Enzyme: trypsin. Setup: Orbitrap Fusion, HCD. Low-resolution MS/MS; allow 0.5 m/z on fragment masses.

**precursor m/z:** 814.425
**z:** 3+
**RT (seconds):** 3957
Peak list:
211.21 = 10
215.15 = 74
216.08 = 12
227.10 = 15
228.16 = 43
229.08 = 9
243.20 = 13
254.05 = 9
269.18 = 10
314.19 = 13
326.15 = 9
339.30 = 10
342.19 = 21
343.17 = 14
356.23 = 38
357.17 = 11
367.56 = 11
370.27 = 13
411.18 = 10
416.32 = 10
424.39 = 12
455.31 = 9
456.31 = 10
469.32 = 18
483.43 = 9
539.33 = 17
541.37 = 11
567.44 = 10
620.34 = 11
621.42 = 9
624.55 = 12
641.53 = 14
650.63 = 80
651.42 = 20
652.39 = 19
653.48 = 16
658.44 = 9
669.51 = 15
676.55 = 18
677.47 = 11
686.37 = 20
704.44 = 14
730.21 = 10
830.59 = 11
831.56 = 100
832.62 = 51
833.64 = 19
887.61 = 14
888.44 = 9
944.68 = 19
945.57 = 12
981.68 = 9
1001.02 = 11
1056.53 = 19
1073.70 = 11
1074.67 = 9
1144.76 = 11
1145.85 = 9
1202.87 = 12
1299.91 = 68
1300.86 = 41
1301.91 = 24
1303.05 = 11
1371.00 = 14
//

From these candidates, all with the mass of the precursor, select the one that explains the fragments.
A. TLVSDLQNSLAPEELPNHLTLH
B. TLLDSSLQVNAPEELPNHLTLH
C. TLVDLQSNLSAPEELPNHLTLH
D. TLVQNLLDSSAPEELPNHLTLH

Candidate D.

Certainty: confident
Peak identities: 215.15 b2; 269.18 y2; 314.19 b3; 370.27 y3; 416.32 y7^2; 424.39 b4-H2O; 483.43 y4; 539.33 b5-NH3; 620.34 y5 or b12^2; 641.53 a6 or y11-H2O^2; 650.63 y11^2; 669.51 b6; 830.59 y15^2; 831.56 y7; 832.62 y7 13C; 944.68 y8; 945.57 y8 13C; 1073.70 y9; 1074.67 y9 13C; 1202.87 y10; 1299.91 y11; 1300.86 y11 13C; 1371.00 y12